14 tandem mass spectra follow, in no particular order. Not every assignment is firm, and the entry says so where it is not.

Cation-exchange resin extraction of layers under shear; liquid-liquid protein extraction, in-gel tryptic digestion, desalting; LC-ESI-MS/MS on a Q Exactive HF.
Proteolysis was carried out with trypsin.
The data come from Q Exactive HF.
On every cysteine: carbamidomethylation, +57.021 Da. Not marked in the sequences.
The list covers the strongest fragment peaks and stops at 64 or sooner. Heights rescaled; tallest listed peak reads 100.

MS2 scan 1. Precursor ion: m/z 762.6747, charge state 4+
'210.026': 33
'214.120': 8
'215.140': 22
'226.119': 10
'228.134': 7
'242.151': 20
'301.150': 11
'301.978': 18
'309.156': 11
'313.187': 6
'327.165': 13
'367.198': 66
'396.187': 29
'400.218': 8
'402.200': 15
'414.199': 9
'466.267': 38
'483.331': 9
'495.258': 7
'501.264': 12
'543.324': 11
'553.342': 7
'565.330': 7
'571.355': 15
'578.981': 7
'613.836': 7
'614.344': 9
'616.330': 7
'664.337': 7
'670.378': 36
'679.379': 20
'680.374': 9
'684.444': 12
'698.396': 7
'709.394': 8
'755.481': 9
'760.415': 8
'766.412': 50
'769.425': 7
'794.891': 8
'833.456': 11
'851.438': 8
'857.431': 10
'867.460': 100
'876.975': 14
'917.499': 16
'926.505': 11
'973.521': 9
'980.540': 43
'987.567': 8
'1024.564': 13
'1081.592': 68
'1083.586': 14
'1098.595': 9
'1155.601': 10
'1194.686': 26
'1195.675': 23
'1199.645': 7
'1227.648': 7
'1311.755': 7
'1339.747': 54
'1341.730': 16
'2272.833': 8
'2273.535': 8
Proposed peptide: IQKLHTYRDAIPTQSVLTITSNVVYGK with an M+2 precursor, 99%
Modifications: none; Monoisotopic mass: 3044.6659 Da; Order taken from the database: I1-Q2, K3-L4, H5-A10, P12-T13, Y25-K27
Annotation: 367.198 = y3, 466.267 = y4, 565.330 = y5, 679.379 = y6, 766.412 = y7, 867.460 = y8, 980.540 = y9, 1081.592 = y10, 1194.686 = y11, 242.151 = b2, 483.331 = b4, 613.836 = b10^2, 1339.747 = b11, 670.378 = b11^2, 769.425 = b13^2, 833.456 = b14^2, 876.975 = b15^2, 926.505 = b16^2, 760.415 = b13-18^2, 917.499 = b16-18^2, 1024.564 = b18-18^2, 1311.755 = a11, 214.120 = internal NV, 215.140 = internal LT, 301.150 = internal SNV, 309.156 = internal PTQ-18, 313.187 = internal NVV, 327.165 = internal PTQ, 400.218 = internal SNVV, 402.200 = internal TSNV, 414.199 = internal PTQS

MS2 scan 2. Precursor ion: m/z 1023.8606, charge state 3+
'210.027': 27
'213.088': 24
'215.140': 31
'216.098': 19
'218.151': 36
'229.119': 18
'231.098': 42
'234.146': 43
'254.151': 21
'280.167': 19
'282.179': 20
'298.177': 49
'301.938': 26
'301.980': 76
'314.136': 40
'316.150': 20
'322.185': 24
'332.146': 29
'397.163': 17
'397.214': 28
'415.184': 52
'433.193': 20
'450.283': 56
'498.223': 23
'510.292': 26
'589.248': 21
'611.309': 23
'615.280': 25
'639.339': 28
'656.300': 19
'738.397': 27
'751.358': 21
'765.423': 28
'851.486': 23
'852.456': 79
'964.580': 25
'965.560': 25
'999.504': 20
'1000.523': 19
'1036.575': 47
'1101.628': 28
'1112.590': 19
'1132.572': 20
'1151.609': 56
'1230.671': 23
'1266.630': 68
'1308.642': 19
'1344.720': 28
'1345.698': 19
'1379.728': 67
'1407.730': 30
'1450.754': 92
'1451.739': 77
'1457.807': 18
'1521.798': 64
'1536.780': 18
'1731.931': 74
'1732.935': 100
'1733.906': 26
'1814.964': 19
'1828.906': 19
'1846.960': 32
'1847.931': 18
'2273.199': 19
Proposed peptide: ITTETTSAGSATTN(+0.98)PLAALDDAISSIDKFR with an M+1 precursor, 55%; else ITTETTSAGSATTNPLAALDDAISSIDKFR with an M+2 precursor, 35%
Either deamidation, or the instrument picked a heavier isotope.
Annotation for the leading candidate: 322.185 = y2, 450.283 = y3, 765.423 = y6, 852.456 = y7, 965.560 = y8, 1036.575 = y9, 1151.609 = y10, 1266.630 = y11, 1379.728 = y12, 1450.754 = y13, 1521.798 = y14, 1731.931 = y16, 1846.960 = y17, 1132.572 = y22^2, 215.140 = b2, 298.177 = b3-18, 216.098 = internal SAG, 282.179 = internal PLA, 314.136 = internal TN(+0.98)P, 316.150 = internal SID, 332.146 = internal TTE, 415.184 = internal TTN(+0.98)P, 433.193 = internal TTET, 1732.935 = y16+i

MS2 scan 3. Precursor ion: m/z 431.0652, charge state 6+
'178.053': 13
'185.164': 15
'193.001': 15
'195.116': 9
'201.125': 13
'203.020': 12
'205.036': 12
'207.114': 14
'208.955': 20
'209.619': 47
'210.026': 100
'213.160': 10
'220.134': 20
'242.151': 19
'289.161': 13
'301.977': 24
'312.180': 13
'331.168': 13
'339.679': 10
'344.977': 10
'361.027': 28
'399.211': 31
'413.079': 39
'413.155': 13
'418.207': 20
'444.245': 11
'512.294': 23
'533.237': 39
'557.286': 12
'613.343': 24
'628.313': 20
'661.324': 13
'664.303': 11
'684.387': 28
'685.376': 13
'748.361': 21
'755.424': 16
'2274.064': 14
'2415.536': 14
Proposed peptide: YELHHHVQITDPAIVAAATLSHR with an M+2 precursor, 90%
Modifications: none; Monoisotopic mass: 2578.3405 Da; Order taken from the database: Y1-A16, H22-R23
Annotation: 312.180 = y2, 399.211 = y3, 512.294 = y4, 613.343 = y5, 684.387 = y6, 755.424 = y7

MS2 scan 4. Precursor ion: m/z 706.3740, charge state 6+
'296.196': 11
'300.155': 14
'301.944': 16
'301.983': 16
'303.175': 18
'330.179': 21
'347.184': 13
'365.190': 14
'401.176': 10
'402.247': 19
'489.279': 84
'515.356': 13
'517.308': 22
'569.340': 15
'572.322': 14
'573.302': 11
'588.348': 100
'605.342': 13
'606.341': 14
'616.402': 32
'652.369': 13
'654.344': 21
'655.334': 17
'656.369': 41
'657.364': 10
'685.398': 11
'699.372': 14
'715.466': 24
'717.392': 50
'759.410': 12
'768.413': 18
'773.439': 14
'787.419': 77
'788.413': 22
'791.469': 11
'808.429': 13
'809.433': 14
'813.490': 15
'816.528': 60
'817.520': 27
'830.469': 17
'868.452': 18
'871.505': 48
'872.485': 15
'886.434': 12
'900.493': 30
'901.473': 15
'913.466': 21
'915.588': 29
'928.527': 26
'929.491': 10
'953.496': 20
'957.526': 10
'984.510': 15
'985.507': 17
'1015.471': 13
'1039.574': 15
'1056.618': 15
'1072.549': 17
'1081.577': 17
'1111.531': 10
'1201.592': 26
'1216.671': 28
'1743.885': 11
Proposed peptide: VMVTSHLGRPTEGEYNEEFSLLPVVNYLKDKLSNPVR with an M+2 precursor, 90%
Modifications: none; Monoisotopic mass: 4230.1783 Da; Order taken from the database: V1-V3, T4-H6, G8-N16, F19-L22, P23-V24, V25-L28, S33-R37
Annotation: 572.322 = y5, 685.398 = y6, 813.490 = y7, 928.527 = y8, 1056.618 = y9, 773.439 = y13^2, 871.505 = y15^2, 330.179 = b3, 655.334 = b6, 768.413 = b7, 886.434 = b16^2, 1015.471 = b18^2, 1039.574 = y9-17

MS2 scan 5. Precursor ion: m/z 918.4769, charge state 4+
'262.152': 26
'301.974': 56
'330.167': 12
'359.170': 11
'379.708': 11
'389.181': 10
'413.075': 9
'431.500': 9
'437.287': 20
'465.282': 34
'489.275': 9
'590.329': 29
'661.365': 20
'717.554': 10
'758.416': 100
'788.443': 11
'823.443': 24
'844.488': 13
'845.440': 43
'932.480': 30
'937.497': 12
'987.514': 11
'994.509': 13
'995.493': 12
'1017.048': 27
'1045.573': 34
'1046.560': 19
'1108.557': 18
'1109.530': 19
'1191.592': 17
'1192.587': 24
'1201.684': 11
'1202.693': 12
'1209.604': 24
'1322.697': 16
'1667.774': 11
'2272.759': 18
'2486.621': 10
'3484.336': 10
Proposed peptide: VEYPVAVVEGHNNATVKAFYDYLKGPQAAEIFK with an M+3 precursor, 40%; else VEYPVAVVEGHN(+0.98)NATVKAFYDYLKGPQAAEIFK with an M+2 precursor, 10%; else VEYPVAVVEGHNN(+0.98)ATVKAFYDYLKGPQAAEIFK with an M+2 precursor, 10%
Either deamidation, or the instrument picked a heavier isotope.
Annotation for the leading candidate: 1201.684 = y11, 758.416 = b7, 590.329 = y5-17, 661.365 = y6-17, 788.443 = y7-18, 1202.693 = y11+i

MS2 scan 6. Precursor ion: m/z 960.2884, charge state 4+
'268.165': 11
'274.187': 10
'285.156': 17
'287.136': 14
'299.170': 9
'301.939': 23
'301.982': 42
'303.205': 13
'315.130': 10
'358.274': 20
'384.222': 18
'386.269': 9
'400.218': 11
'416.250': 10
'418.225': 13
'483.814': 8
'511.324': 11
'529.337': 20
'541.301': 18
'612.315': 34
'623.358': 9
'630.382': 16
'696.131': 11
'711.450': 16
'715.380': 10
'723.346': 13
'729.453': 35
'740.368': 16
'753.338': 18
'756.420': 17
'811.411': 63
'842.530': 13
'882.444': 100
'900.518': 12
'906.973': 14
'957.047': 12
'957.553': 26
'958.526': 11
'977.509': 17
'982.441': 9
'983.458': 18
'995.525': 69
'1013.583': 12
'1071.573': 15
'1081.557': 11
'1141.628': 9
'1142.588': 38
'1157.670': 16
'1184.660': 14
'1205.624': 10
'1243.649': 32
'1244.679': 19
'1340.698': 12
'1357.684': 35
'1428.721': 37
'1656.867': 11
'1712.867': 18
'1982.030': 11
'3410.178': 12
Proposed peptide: VSTKLTVLDSLSKIADQLIVGGGIANTFIAAQGHDVGK with an M+1 precursor, 99%
Modifications: none; Monoisotopic mass: 3836.1048 Da; Order taken from the database: V1-K4, S10-L11, S12-Q17, G21-I24, G33-H34, V36-K38
Annotation: 303.205 = y3, 418.225 = y4, 612.315 = y6, 740.368 = y7, 811.411 = y8, 882.444 = y9, 995.525 = y10, 1142.588 = y11, 1243.649 = y12, 1357.684 = y13, 1428.721 = y14, 1712.867 = y18, 1340.698 = y27^2, 416.250 = b4, 529.337 = b5, 630.382 = b6, 729.453 = b7, 842.530 = b8, 957.553 = b9, 1157.670 = b11, 900.518 = b17^2, 957.047 = b18^2, 1013.583 = b19^2, 400.218 = y4-18, 723.346 = y7-17, 977.509 = y10-18, 511.324 = b5-18, 711.450 = b7-18, 285.156 = internal GGGI, 287.136 = internal ANT, 299.170 = internal IAN, 315.130 = internal ADQ, 384.222 = internal IAAQ

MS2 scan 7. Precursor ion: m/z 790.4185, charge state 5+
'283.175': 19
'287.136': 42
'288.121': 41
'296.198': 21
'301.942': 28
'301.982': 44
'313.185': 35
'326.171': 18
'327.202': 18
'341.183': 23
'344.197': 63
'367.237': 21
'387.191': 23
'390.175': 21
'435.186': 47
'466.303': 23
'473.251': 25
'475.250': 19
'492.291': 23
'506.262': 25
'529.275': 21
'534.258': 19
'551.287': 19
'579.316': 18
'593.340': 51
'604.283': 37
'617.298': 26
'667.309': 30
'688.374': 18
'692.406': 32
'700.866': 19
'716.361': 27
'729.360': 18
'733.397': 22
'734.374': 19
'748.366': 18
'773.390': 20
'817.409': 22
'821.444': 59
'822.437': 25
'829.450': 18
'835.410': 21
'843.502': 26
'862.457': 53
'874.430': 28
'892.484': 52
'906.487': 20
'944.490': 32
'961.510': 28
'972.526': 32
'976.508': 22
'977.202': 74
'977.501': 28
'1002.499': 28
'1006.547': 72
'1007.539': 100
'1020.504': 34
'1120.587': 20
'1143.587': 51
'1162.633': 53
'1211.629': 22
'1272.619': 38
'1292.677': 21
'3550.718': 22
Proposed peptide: FTGEVSLTGQPFVMEPSKTVGQLLKEHNAEVTGFIR with an M+1 precursor, 90%
Modifications: none; Monoisotopic mass: 3946.0299 Da; Order taken from the database: F1-E4, S6-L7, G9-Q10, P11-V13, M14-E15, P16-V20, G21-L24, H27-N28, G33-R36
Annotation: 492.291 = y4, 593.340 = y5, 692.406 = y6, 821.444 = y7, 892.484 = y8, 1143.587 = y10, 1272.619 = y11, 700.866 = y12^2, 906.487 = y16^2, 1162.633 = y21^2, 1292.677 = y23^2, 976.508 = y26^3, 435.186 = b4, 534.258 = b5, 734.374 = b7, 835.410 = b8, 1020.504 = b10, 716.361 = b7-18, 817.409 = b8-18, 874.430 = b9-18, 1002.499 = b10-18, 506.262 = a5, 287.136 = internal TGQ, 313.185 = internal PSK, 344.197 = internal PFV

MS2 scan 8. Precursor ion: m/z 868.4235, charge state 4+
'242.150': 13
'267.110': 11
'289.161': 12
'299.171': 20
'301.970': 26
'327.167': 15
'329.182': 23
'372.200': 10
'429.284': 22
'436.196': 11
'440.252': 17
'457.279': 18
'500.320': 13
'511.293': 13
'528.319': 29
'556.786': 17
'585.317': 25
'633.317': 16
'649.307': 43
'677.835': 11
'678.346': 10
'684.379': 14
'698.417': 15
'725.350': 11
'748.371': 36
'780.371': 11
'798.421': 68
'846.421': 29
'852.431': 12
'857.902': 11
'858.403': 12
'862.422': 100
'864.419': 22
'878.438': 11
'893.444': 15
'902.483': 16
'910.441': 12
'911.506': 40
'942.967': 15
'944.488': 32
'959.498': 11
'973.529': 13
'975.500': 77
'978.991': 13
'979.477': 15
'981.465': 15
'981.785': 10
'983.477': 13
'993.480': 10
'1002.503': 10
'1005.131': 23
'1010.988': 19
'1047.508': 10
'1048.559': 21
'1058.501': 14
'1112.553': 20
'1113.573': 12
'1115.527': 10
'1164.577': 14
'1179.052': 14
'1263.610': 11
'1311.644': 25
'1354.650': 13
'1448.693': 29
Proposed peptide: KTNLAGLMDGYFHHEASIEGGQHLNVNVM(+15.99)NR with an M+2 precursor, 99%
Modifications: oxidation on M29; Monoisotopic mass: 3467.6463 Da; Order taken from the database: K1-L4, G6-L7, M8-D9, G10-Y11, H14-E15, A16-I18, G20-Q22, N27-V28, N30-R31
Annotation: 289.161 = y2, 436.196 = y3, 649.307 = y5, 748.371 = y6, 862.422 = y7, 975.500 = y8, 1112.553 = y9, 556.786 = y9^2, 1354.650 = y12, 677.835 = y12^2, 1010.988 = y18^2, 457.279 = b4, 528.319 = b5, 698.417 = b7, 944.488 = b9, 1164.577 = b11, 1311.644 = b12, 1448.693 = b13, 857.902 = b15^2, 993.480 = b18^2, 1179.052 = b22^2, 372.200 = y3-64, 684.379 = y6-64, 798.421 = y7-64, 911.506 = y8-64, 1048.559 = y9-64, 327.167 = b3-17, 440.252 = b4-17, 511.293 = b5-17, 429.284 = a4, 500.320 = a5, 242.150 = internal LAG, 267.110 = internal HE, 299.171 = internal NLA, 329.182 = internal TNL, 858.403 = b15^2+i

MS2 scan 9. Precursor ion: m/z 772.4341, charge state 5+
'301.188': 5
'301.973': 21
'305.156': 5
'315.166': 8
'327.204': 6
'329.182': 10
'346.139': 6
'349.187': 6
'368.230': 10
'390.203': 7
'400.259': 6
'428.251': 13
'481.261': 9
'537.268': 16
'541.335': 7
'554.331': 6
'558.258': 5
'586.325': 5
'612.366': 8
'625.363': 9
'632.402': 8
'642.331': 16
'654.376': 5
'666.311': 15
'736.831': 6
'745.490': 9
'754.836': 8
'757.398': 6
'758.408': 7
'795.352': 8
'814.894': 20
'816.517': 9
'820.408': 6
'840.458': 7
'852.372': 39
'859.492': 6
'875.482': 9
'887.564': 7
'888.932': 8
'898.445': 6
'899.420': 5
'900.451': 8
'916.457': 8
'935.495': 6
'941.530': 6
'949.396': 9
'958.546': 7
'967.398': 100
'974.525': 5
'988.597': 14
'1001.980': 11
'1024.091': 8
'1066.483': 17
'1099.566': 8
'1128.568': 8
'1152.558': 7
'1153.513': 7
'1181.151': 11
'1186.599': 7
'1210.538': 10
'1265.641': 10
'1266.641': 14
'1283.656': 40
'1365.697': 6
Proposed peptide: LGKELALQSGLAHKGDVVVMVSGALVPSGTTNTASVHVL with an M+2 precursor, 90%
Modifications: none; Monoisotopic mass: 3855.0928 Da; Order taken from the database: L1-E4, L7-V17, V21-A24, L25-V26, G29-T31, N32-T33, S35-V36, H37-L39
Annotation: 368.230 = y3, 554.331 = y5, 625.363 = y6, 840.458 = y8, 1099.566 = y11, 1186.599 = y12, 1283.656 = y13, 642.331 = y13^2, 428.251 = b4, 541.335 = b5, 612.366 = b6, 859.492 = b17^2, 958.546 = b19^2, 1024.091 = b20^2, 1181.151 = b24^2, 1265.641 = y13-18, 1266.641 = y13-17, 1365.697 = y14-17, 315.166 = internal GKE, 329.182 = internal LQS

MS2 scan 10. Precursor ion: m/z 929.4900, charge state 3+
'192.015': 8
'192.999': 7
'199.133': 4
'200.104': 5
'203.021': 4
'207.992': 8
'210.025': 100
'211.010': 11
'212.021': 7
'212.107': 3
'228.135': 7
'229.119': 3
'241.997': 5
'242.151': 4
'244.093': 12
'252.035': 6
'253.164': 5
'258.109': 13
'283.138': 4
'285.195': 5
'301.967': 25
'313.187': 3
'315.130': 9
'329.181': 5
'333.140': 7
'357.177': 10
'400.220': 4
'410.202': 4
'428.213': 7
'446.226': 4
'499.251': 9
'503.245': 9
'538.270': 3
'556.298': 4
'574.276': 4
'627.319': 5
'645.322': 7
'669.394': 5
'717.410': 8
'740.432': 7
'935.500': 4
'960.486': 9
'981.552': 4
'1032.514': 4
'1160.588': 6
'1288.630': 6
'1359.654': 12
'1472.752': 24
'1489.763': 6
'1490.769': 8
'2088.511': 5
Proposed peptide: LRFTAQGADAEQALKAIGDAIAAGLGEGA with an M+1 precursor, 90%
Modifications: none; Monoisotopic mass: 2784.4406 Da; Order taken from the database: L1-Q6, G7-D9, A10-E11, K15-I21, G26-A29
Annotation: 333.140 = y4, 446.226 = y5, 503.245 = y6, 574.276 = y7, 645.322 = y8, 717.410 = b6, 960.486 = b9, 1160.588 = b11, 1288.630 = b12, 1359.654 = b13, 1472.752 = b14, 258.109 = y3-18, 315.130 = y4-18, 428.213 = y5-18, 627.319 = y8-18, 253.164 = b2-17, 200.104 = internal AAG, 228.135 = internal GLG, 242.151 = internal AIG, 244.093 = internal GAD, 313.187 = internal QAL, 357.177 = internal AIGD

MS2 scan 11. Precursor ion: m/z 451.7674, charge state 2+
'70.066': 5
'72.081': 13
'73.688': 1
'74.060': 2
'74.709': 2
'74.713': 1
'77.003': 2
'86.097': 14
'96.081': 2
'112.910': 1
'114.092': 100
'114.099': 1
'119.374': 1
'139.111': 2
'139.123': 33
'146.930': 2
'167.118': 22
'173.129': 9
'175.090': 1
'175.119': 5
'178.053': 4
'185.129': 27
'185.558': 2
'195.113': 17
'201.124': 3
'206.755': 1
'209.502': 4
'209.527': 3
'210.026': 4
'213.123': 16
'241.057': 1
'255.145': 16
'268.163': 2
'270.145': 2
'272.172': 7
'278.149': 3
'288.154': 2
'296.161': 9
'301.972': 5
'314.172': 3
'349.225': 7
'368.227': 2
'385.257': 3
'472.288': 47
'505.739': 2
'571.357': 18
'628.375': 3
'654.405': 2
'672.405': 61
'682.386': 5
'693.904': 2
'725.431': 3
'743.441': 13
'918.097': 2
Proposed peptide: LDTSVLPR with an M+2 precursor, 98%
Modifications: none; Monoisotopic mass: 899.5076 Da; Order taken from the database: L1-D2, S4-V5
Annotation: 175.119 = y1, 272.172 = y2, 385.257 = y3, 571.357 = y5, 672.405 = y6, 255.145 = y2-17, 368.227 = y3-17, 201.124 = a2, 270.145 = internal TSV-18, 288.154 = internal TSV, 70.066 = imm P, 72.081 = imm V, 74.060 = imm T, 86.097 = imm L/I

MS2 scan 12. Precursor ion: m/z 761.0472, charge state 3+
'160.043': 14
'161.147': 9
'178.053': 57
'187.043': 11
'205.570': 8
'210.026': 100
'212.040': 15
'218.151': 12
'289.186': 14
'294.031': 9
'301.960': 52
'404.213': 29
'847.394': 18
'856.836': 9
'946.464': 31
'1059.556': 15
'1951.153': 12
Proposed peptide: MKEGQEKIYYITADSYAAAK with an M+1 precursor, 60%
Annotation: 218.151 = y2, 289.186 = y3, 946.464 = y17^2

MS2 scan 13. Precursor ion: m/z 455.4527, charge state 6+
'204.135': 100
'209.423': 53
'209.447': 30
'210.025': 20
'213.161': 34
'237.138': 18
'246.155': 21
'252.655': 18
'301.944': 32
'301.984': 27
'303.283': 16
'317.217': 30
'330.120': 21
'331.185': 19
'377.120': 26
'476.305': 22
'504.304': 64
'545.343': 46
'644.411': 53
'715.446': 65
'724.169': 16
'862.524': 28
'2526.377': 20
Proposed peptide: IVIERPAKSIRVTIHTARPGIVIGK with an M+3 precursor, 60%
Annotation: 204.135 = y2, 317.217 = y3, 213.161 = b2, 545.343 = b10-18^2

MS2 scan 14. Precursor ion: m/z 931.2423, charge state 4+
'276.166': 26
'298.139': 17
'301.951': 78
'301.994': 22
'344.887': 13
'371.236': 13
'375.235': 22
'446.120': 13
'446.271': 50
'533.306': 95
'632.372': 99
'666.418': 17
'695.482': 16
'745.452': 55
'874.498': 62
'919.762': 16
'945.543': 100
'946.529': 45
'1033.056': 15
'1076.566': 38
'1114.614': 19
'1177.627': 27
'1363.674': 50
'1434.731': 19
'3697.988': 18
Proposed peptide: EIKSLIEDSVGKVDVGSTLVESAGETMAEIVSAVTR with an M+2 precursor, 90%
Modifications: none; Monoisotopic mass: 3718.9187 Da; Order taken from the database: E1-K3, S4-V10, G11-S22, G24-E25, T35-R36
Annotation: 276.166 = y2, 375.235 = y3, 446.271 = y4, 533.306 = y5, 632.372 = y6, 745.452 = y7, 874.498 = y8, 945.543 = y9, 1076.566 = y10, 1177.627 = y11, 1363.674 = y13, 1434.731 = y14, 371.236 = b3, 1114.614 = b10, 666.418 = b6-18